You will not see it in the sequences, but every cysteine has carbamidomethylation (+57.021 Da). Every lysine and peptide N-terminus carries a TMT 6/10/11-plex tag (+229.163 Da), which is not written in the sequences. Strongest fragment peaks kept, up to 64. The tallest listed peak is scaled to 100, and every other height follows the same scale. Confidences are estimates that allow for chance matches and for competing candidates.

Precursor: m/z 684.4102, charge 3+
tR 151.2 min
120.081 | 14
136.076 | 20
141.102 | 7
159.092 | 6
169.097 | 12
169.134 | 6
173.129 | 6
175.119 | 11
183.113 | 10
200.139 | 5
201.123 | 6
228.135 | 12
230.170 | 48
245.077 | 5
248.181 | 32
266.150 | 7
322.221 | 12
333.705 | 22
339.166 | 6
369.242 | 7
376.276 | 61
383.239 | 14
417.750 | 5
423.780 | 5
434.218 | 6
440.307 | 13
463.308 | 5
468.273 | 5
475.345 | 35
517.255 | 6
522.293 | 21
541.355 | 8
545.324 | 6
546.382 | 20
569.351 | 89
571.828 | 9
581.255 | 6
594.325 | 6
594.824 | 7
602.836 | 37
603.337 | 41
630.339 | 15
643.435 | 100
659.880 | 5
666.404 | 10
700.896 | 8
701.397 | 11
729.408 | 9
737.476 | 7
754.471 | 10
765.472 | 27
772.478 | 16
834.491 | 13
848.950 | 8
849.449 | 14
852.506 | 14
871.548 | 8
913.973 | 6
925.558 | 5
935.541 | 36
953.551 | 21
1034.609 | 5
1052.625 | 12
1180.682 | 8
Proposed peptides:
1) PLEPVSTVQVEPAVK: very high
Modified residues: only the fixed ones; Monoisotopic mass: 2050.2080 Da; Mass error: +0.4 ppm; Cleavages seen: 13 of 14; Protein's organism: Homo sapiens; Neutral mass: 2050.209 Da; Order not shown by the fragments: P1-L2
Fragment annotation:
- int PA-CO, 141.10
- int PA, 169.10
- int TV-CO, 173.13
- int TV-H2O, 183.11
- int VQ-CO, 200.14
- int TV, 201.12
- int VQ, 228.14
- intact tag, 230.17
- y4^2, 322.22
- y1, 376.28
- b2, 440.31
- y2, 475.35
- a3, 541.36
- y3, 546.38
- b3, 569.35
- y4, 643.44
- b4, 666.40
- a5, 737.48
- y5-H2O, 754.47
- b5, 765.47
- y5, 772.48
- b6-H2O, 834.49
- b6, 852.51
- y6, 871.55
- a7, 925.56
- b7-H2O, 935.54
- b7, 953.55
- b8-H2O, 1034.61
- b8, 1052.63
- b9, 1180.68

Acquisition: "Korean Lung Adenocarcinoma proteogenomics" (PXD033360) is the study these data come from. In terms of species, the sample is from Homo sapiens. Recorded for this sample: material: lung tissue; clinical group: never-smoker lung adenocarcinoma without EGFR or ALK alteration; extract: tryptic peptides, high-pH reversed-phase fraction, global proteome; fraction: 17. Proteolytic enzyme: trypsin. Instrument: Q Exactive; fragmentation: HCD.